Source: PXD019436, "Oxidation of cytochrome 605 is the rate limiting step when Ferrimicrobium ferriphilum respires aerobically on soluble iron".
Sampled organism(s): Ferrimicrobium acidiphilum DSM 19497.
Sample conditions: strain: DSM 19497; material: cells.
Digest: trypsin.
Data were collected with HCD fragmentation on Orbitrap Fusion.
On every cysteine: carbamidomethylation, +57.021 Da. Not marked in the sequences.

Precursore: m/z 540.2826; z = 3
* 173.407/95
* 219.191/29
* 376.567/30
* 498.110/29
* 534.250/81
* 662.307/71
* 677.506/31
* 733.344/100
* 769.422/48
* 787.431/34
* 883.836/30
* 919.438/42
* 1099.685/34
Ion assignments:
534.250 y4+
662.307 y5+ +Q
733.344 y6+ +A
919.438 y8+ +SV
787.431 b8+
769.422 b8-H2O+
Peptide matches:
1. KVTGNLSSVAQQCAR (prob. 90%)
Calculated monoisotopic mass: 1617.8257 Da
Precursor error: +0.2 ppm
Explained intensity: 57%
Bonds covered: 5 of 14
From protein: Regulatory protein AsnC (asnC, A0A0D8FZ08)
Protein's organism: Ferrimicrobium acidiphilum
Precursor neutral mass: 1617.826 Da